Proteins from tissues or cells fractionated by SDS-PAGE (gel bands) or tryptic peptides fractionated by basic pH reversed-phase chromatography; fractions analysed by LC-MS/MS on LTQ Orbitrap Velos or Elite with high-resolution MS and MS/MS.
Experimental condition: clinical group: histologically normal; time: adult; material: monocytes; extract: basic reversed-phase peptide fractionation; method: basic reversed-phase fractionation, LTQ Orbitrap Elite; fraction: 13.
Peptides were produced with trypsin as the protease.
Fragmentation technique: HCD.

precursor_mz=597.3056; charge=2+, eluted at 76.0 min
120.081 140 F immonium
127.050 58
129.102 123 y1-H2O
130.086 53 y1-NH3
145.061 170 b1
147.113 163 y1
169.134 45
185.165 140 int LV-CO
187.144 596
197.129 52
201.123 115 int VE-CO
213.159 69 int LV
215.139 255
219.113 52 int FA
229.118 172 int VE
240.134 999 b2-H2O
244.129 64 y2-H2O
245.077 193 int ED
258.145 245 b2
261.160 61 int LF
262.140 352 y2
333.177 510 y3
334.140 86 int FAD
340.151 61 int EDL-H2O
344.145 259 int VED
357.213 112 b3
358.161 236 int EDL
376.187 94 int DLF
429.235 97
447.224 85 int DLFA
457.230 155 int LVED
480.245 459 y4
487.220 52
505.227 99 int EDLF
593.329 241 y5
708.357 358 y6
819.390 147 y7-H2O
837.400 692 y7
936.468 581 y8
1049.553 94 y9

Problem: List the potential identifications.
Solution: [Carbamyl]-TLVEDLFADK
Match probability: 99%